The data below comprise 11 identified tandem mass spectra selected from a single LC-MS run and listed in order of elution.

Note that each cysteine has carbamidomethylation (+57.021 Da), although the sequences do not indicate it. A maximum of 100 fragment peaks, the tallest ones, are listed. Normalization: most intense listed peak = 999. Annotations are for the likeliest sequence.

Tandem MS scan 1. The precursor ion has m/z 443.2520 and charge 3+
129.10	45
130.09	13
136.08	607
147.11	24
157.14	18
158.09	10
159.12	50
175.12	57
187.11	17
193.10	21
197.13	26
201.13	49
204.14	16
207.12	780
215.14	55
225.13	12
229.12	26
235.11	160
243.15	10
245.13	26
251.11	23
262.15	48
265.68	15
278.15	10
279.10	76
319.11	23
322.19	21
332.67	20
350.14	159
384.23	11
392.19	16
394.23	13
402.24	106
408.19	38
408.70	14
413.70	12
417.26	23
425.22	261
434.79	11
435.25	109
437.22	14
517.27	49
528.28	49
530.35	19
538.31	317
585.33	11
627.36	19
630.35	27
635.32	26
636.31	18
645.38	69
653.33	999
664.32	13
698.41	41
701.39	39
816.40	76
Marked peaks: 147.11 [y1]; 204.14 [y2]; 402.24 [y4]; 517.27 [y5]; 630.35 [y6]; 701.39 [y7]; 243.15 [b2]; 528.28 [b5]; 627.36 [b6]; 129.10 [y1-H2O]; 130.09 [y1-NH3]; 187.11 [y2-NH3]; 384.23 [y4-H2O]
Call: NKEGVVAIDPTGK (fairly high, 90%)
Residues the ladder does not order: N1-K2, E3-V5, P10-T11

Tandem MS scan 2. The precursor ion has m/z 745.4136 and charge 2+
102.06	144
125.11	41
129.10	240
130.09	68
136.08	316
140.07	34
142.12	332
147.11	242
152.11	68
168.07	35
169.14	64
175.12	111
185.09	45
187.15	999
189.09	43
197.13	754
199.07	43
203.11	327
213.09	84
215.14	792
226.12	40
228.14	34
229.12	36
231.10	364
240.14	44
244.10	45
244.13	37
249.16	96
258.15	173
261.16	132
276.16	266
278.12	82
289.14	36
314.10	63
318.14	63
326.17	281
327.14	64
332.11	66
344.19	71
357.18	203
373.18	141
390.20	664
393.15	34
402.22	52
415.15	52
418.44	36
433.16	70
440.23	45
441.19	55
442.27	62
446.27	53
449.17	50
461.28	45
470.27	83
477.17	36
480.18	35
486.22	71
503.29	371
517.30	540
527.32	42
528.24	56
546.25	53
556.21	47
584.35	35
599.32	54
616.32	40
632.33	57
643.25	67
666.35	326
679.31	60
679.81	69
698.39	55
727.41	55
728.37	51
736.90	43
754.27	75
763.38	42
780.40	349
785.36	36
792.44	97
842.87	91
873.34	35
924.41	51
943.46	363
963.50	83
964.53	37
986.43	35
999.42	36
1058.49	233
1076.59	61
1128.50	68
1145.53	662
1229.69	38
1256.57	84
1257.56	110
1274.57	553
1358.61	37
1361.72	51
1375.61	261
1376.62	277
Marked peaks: 147.11 [y1]; 261.16 [y2]; 461.28 [y4]; 792.44 [y7]; 963.50 [y9]; 1076.59 [y10]; 1361.72 [y13]; 527.32 [b5]; 584.35 [b6]; 698.39 [b7]; 129.10 [y1-H2O]; 130.09 [y1-NH3]; 244.13 [y2-NH3]; 736.90 [p-NH3++]; 102.06 [Imm-E]
Call: KGEVLGNPSFTVNK (fairly high, 85%) or KEGVLGNPSFTVNK (very low, 5%)
Residues the ladder does not order: G2-V4, P8-F10, T11-V12
Another precursor seems to contribute: ITESDYNYINEK [z=2] - 215.14 [b2]; 276.16 [y2]; 344.19 [b3]; 390.20 [y3]; 503.29 [y4]; 546.25 [b5]; 666.35 [y5]; 780.40 [y6]; 943.46 [y7]; 1058.49 [y8]; 1145.53 [y9]; 1274.57 [y10]; 1375.61 [y11]

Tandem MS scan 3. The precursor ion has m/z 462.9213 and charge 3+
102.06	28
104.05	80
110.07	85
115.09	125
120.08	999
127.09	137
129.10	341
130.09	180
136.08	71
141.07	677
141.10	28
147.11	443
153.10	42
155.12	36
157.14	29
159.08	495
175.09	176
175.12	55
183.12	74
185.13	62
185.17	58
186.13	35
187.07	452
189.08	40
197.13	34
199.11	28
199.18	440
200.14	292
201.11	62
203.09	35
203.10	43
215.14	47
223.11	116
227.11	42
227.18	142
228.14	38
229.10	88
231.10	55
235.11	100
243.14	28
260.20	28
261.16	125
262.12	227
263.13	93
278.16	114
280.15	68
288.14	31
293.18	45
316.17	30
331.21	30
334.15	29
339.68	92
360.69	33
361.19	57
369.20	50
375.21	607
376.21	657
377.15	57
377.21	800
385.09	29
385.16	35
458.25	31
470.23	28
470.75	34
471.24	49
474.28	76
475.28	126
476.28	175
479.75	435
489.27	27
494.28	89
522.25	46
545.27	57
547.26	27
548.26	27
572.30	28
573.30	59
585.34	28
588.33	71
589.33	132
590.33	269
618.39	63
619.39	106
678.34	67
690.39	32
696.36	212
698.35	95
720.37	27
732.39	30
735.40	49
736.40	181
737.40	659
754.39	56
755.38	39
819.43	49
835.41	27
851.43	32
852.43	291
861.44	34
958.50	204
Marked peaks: 147.11 [y1]; 261.16 [y2]; 489.27 [y4]; 732.39 [y6]; 861.44 [y7]; 958.50 [y8]; 479.75 [y8++]; 545.27 [y9++]; 227.18 [b2]; 129.10 [y1-H2O]; 130.09 [y1-NH3]; 470.75 [y8-H2O++]; 471.24 [y8-NH3++]; 199.18 [a2]; 102.06 [Imm-E]; 104.05 [Imm-M]
Call: LLAMPEDKLDNK (high, 99%)
Residues the ladder does not order: D7-K8, L9-D10

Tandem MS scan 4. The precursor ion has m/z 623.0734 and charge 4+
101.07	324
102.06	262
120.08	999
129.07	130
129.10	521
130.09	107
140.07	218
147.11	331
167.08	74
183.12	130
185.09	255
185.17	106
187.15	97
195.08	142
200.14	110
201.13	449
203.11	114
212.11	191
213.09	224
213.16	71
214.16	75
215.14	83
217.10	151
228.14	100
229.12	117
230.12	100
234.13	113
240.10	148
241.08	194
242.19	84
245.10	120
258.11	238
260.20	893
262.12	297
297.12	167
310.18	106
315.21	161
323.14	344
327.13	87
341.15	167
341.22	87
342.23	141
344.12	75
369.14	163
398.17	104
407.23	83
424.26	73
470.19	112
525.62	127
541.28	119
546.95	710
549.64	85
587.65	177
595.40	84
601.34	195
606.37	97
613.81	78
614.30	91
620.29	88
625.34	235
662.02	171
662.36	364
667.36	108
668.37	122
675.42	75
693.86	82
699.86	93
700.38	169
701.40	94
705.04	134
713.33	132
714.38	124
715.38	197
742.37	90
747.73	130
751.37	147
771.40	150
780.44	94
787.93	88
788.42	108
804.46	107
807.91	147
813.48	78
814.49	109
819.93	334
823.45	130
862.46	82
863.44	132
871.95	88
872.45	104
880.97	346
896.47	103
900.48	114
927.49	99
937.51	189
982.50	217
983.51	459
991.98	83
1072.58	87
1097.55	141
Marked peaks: 147.11 [y1]; 260.20 [y2]; 675.42 [y6]; 804.46 [y7]; 823.45 [y14++]; 880.97 [y15++]; 587.65 [y15+++]; 937.51 [y16++]; 625.34 [y16+++]; 129.10 [y1-H2O]; 130.09 [y1-NH3]; 242.19 [y2-H2O]; 714.38 [y12-H2O++]; 872.45 [y15-NH3++]; 213.09 [b2-H2O]; 341.15 [b3-H2O]; 470.19 [b4-H2O]; 102.06 [a1]; 203.11 [a2]; 101.07 [Imm-Q]
Call: ETQEQIDTVRENLEETKADLK (fairly high, 90%)
Residues the ladder does not order: E1-Q5, T8-E14, T16-D19

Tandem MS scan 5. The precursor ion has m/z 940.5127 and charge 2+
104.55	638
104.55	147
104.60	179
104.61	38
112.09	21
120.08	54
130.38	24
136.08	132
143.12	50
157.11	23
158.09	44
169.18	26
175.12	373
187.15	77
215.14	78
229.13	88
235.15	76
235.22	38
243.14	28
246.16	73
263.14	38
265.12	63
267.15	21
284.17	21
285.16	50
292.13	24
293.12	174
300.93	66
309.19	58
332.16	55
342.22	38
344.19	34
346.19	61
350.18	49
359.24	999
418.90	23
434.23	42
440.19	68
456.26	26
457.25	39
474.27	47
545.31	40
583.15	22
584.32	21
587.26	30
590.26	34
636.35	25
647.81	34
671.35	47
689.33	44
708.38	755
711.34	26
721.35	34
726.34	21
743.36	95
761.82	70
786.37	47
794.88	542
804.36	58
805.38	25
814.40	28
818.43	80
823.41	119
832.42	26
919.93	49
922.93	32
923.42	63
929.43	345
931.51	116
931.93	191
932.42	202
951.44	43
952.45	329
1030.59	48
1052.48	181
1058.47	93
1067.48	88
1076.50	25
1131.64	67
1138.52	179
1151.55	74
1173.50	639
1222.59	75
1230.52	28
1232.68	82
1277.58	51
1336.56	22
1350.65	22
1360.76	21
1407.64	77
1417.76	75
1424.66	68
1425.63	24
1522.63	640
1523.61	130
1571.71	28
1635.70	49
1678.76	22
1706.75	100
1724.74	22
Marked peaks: 284.17 [y2]; 456.26 [y4]; 584.32 [y6]; 671.35 [y7]; 818.43 [y8]; 931.51 [y9]; 1030.59 [y10]; 1131.64 [y11]; 1232.68 [y12]; 1360.76 [y13]; 1417.76 [y14]; 263.14 [b2]; 350.18 [b3]; 267.15 [y2-NH3]; 457.25 [y9-H2O++]; 332.16 [b3-H2O]; 832.42 [b8-H2O]; 235.15 [a2]; 120.08 [Imm-F]; 136.08 [Imm-Y]
Call: VYSLGQTTVIFSGAATHK (fairly high, 90%)
Residues the ladder does not order: V1-Y2, G13-A14, A15-T16, H17-K18
Another precursor seems to contribute: TLEEGQAVTFDVEDGNR [z=2] - 175.12 [y1]; 215.14 [b2]; 344.19 [b3]; 346.19 [y3]; 590.26 [y5]; 689.33 [y6]; 804.36 [y7]; 1052.48 [y9]; 1151.55 [y10]; 1222.59 [y11]; 1350.65 [y12]

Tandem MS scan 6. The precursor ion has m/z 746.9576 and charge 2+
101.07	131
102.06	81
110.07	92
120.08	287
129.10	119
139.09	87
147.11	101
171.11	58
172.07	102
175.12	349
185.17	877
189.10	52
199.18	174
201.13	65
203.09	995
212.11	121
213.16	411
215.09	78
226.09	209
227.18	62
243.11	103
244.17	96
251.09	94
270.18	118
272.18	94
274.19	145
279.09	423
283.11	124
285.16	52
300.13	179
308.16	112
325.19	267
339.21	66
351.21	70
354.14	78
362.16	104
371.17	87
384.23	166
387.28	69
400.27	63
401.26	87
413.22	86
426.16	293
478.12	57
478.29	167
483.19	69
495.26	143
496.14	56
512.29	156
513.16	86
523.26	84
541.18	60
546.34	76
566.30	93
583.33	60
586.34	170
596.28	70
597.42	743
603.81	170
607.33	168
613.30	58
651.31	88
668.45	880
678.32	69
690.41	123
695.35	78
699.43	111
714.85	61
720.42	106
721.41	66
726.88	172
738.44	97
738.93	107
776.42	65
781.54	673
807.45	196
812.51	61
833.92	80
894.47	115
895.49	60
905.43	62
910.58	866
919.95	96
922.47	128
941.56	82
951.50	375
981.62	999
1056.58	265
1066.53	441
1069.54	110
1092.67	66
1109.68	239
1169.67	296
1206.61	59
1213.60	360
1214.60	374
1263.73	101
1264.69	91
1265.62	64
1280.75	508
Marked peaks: 175.12 [y1]; 274.19 [y2]; 387.28 [y3]; 597.42 [y5]; 668.45 [y6]; 781.54 [y7]; 910.58 [y8]; 981.62 [y9]; 1109.68 [y10]; 1280.75 [y12]; 213.16 [b2]; 270.18 [b3]; 384.23 [b4]; 512.29 [b5]; 583.33 [b6]; 546.34 [y10-H2O++]; 1263.73 [y12-NH3]; 495.26 [b5-NH3]; 566.30 [b6-NH3]; 695.35 [b7-NH3]; 807.45 [b8-H2O]; 185.17 [a2]; 738.44 [p-NH3++]; 171.11 [internal-IG]; 172.07 [internal-GN]; 199.18 [internal-LL-CO]; 227.18 [internal-LL]; 243.11 [internal-NQ]; 285.16 [internal-IGN]; 300.13 [internal-GNQ]; 371.17 [internal-GNQA]; 413.22 [internal-IGNQ]; 101.07 [Imm-Q]; 102.06 [Imm-E]
Call: VIGNQAEIAPLLVR (high, 99%)
Residues the ladder does not order: V1-I2, P10-L11
Another precursor seems to contribute: M[Oxidation]MFDGSSIEGFVR [z=2] - 279.09 [b2]; 426.16 [b3]; 478.29 [y4]; 541.18 [b4]; 607.33 [y5]; 951.50 [y9]; 1066.53 [y10]; 1213.60 [y11]

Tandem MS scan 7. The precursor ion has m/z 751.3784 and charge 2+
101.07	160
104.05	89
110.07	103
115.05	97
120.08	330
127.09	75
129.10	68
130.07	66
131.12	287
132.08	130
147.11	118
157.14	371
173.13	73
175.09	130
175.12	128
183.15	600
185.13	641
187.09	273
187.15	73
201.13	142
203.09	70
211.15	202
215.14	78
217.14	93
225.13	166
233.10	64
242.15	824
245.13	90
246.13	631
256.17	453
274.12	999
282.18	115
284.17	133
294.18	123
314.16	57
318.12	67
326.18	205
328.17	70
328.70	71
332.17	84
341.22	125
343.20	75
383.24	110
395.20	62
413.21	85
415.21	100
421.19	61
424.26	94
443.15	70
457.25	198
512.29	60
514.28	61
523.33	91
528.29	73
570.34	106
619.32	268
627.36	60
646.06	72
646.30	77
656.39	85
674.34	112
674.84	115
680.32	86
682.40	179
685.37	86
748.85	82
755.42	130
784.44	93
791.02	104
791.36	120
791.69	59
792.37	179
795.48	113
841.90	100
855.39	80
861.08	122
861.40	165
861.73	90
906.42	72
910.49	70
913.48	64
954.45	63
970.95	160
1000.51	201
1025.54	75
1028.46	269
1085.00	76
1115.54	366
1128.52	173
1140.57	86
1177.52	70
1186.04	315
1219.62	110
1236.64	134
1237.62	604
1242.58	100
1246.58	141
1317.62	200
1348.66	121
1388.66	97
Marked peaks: 147.11 [y1]; 294.18 [y2]; 457.25 [y3]; 570.34 [y4]; 685.37 [y5]; 913.48 [y7]; 1000.51 [y8]; 1115.54 [y9]; 1246.58 [y10]; 1317.62 [y11]; 1388.66 [y12]; 185.13 [b2]; 256.17 [b3]; 129.10 [y1-H2O]; 157.14 [a2]; 318.12 [internal-AMD]; 104.05 [Imm-M]; 120.08 [Imm-F]
Call: IAAMDSEVDIYFK (high, 99%)
Residues the ladder does not order: E7-V8

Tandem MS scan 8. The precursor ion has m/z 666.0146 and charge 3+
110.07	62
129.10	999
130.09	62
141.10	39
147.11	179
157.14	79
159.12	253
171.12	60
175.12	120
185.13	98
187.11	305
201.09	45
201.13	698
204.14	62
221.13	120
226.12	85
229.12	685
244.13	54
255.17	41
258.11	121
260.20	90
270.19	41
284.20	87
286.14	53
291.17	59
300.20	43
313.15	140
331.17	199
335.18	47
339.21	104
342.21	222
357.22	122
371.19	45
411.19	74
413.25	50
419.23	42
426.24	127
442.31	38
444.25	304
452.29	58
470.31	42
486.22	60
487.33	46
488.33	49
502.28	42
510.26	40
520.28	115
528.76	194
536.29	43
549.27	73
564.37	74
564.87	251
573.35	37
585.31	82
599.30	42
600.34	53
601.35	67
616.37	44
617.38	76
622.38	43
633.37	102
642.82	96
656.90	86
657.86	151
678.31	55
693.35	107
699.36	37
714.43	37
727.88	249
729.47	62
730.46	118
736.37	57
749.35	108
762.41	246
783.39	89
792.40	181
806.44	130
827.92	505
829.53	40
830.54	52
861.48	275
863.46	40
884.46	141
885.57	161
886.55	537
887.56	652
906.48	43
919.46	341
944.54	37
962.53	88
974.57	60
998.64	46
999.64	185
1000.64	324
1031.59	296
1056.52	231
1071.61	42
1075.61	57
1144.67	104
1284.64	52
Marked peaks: 175.12 [y1]; 549.27 [y5]; 678.31 [y6]; 749.35 [y7]; 919.46 [y9]; 1056.52 [y10]; 528.76 [y10++]; 585.31 [y11++]; 1284.64 [y12]; 642.82 [y12++]; 699.36 [y13++]; 727.88 [y14++]; 792.40 [y15++]; 827.92 [y16++]; 884.46 [y17++]; 229.12 [b2]; 342.21 [b3]; 413.25 [b4]; 783.39 [y15-H2O++]; 201.13 [a2]; 258.11 [internal-AEG]; 286.14 [internal-GID]; 110.07 [Imm-H]
Call: DLIAEGIDIHGLAESTADR (high, 99%)
Residues the ladder does not order: D1-L2, G11-L12, S15-D18

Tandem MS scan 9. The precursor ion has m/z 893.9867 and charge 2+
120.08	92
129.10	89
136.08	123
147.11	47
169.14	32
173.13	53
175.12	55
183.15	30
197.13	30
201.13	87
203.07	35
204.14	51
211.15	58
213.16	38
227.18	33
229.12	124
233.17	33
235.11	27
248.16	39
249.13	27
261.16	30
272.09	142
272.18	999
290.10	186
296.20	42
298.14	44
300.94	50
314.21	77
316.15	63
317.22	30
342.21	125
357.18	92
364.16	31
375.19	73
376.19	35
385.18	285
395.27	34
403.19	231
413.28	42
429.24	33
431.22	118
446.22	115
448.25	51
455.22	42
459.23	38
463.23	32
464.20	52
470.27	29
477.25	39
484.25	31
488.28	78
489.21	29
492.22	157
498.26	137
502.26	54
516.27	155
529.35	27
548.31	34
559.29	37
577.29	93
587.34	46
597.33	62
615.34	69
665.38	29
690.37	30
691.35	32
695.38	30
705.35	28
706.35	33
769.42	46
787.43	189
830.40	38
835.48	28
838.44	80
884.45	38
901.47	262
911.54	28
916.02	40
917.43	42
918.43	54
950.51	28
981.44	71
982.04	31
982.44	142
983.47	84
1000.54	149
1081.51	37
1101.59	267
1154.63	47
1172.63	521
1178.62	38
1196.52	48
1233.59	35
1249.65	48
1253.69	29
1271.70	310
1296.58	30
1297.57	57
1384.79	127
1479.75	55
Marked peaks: 147.11 [y1]; 448.25 [y4]; 577.29 [y5]; 901.47 [y8]; 1101.59 [y10]; 1172.63 [y11]; 1271.70 [y12]; 1384.79 [y13]; 203.07 [b2]; 290.10 [b3]; 403.19 [b4]; 516.27 [b5]; 615.34 [b6]; 787.43 [b8]; 1000.54 [b10]; 129.10 [y1-H2O]; 431.22 [y4-NH3]; 884.45 [y8-NH3]; 1154.63 [y11-H2O]; 1253.69 [y12-H2O]; 272.09 [b3-H2O]; 385.18 [b4-H2O]; 498.26 [b5-H2O]; 597.33 [b6-H2O]; 769.42 [b8-H2O]; 375.19 [a4]; 488.28 [a5]; 173.13 [internal-SI-CO]; 183.15 [internal-PI-CO]; 201.13 [internal-SI]; 211.15 [internal-PI]; 213.16 [internal-LV]; 227.18 [internal-IL]; 296.20 [internal-SIL-H2O]; 298.14 [internal-DSI-H2O]; 314.21 [internal-SIL]; 316.15 [internal-DSI]; 413.28 [internal-SILV]; 429.24 [internal-DSIL]; 455.22 [internal-PIED]
Call: SDSILVATVNPIEDSVK (high, 99%)
Residues the ladder does not order: S1-D2, P11-I12, D14-V16
Another precursor seems to contribute: IDIFTDVSGM[Oxidation]MTADPR [z=2] - 175.12 [y1]; 229.12 [b2]; 272.18 [y2]; 342.21 [b3]; 559.29 [y5]; 705.35 [b6]; 1296.58 [y12]

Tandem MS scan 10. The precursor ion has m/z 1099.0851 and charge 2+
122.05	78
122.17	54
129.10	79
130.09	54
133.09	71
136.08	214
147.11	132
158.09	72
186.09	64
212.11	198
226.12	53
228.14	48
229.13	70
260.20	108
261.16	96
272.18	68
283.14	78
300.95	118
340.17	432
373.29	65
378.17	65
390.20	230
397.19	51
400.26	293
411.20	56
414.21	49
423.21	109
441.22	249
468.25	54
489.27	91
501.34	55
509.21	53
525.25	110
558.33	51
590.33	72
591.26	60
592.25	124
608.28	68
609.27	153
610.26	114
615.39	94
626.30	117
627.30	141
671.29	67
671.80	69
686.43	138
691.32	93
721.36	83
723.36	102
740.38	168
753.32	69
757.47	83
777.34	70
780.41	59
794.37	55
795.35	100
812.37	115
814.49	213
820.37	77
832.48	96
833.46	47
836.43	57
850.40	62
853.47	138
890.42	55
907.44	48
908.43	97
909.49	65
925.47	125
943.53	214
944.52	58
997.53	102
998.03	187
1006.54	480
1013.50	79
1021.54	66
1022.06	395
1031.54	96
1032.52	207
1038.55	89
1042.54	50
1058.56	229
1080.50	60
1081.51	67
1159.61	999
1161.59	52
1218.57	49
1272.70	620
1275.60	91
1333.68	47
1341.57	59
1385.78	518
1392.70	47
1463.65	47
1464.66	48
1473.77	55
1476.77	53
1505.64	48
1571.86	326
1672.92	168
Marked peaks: 147.11 [y1]; 260.20 [y2]; 373.29 [y3]; 501.34 [y4]; 615.39 [y5]; 686.43 [y6]; 757.47 [y7]; 814.49 [y8]; 943.53 [y9]; 1058.56 [y10]; 1159.61 [y11]; 1272.70 [y12]; 1385.78 [y13]; 1571.86 [y14]; 1672.92 [y15]; 1006.54 [y18++]; 186.09 [b2]; 283.14 [b3]; 397.19 [b4]; 525.25 [b5]; 626.30 [b6]; 812.37 [b7]; 925.47 [b8]; 1038.55 [b9]; 129.10 [y1-H2O]; 130.09 [y1-NH3]; 997.53 [y18-H2O++]; 998.03 [y18-NH3++]; 608.28 [b6-H2O]; 609.27 [b6-NH3]; 794.37 [b7-H2O]; 795.35 [b7-NH3]; 908.43 [b8-NH3]; 158.09 [a2]; 212.11 [internal-PN]; 340.17 [internal-PNQ]; 441.22 [internal-PNQT]; 627.30 [internal-PNQTW]; 740.38 [internal-PNQTWL]
Call: NAPNQTWLITDEGAANQILK (high, 99%)
Residues the ladder does not order: N1-A2

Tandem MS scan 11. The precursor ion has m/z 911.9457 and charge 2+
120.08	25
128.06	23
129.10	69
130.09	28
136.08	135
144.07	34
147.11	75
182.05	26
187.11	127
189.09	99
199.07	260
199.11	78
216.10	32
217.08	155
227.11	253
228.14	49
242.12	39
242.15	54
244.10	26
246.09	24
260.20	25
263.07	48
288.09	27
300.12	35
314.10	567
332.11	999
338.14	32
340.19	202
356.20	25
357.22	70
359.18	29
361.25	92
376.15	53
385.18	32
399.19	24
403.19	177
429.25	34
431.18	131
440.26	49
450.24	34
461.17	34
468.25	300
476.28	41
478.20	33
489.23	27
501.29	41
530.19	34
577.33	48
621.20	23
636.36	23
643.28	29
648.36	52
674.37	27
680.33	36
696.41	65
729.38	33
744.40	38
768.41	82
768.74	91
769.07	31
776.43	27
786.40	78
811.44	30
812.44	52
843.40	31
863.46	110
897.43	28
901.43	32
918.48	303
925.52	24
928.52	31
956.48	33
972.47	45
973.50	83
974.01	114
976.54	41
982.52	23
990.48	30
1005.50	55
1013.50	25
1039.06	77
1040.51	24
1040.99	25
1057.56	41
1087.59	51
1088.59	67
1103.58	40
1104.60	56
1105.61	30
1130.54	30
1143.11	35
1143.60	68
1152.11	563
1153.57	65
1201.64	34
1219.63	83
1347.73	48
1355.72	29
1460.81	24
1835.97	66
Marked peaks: 147.11 [y1]; 429.25 [y5]; 744.40 [y8]; 928.52 [y10]; 1057.56 [y11]; 263.07 [b2]; 129.10 [y1-H2O]; 130.09 [y1-NH3]; 187.11 [y2-NH3]; 199.07 [b2-CH4SO]; 461.17 [b4-CH4SO]; 120.08 [Imm-F]
Call: DM[Oxidation]FDQLEALSLDGPAGK (fairly high, 90%)
Residues the ladder does not order: D1-M2, F3-L6, A8-L9, S10-D12, G13-G16

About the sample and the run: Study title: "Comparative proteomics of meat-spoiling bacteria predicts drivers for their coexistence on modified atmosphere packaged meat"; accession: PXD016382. Sample conditions: material: bacterial cells; medium: meat simulation medium; time: exponential growth phase. Protease used: trypsin. The instrument was Q Exactive HF-X, and the fragmentation method was HCD.